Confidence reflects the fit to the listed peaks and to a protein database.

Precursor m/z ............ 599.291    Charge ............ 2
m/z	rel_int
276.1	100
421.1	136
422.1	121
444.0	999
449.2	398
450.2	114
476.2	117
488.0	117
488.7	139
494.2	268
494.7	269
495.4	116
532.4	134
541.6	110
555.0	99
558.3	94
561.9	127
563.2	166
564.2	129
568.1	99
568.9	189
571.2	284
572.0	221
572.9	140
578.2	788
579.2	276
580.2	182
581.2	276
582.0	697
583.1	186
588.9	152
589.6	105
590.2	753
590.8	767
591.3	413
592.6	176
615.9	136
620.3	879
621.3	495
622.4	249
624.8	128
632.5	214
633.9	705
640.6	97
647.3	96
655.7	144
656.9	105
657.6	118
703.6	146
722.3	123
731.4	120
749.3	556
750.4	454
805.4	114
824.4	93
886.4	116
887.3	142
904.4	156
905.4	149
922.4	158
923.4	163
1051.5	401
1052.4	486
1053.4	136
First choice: none found

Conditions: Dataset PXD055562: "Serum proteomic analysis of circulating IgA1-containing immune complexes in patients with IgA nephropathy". Taxon: Homo sapiens. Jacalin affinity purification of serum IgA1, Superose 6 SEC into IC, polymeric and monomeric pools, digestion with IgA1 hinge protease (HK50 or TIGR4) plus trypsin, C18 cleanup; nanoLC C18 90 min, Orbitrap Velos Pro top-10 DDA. Sample conditions: material: blood serum; extract: monomeric IgA1 fraction. The proteins underwent trypsin digestion. The instrument in this experiment was LTQ Orbitrap Velos. Expect fragment mass errors of up to 0.5 m/z.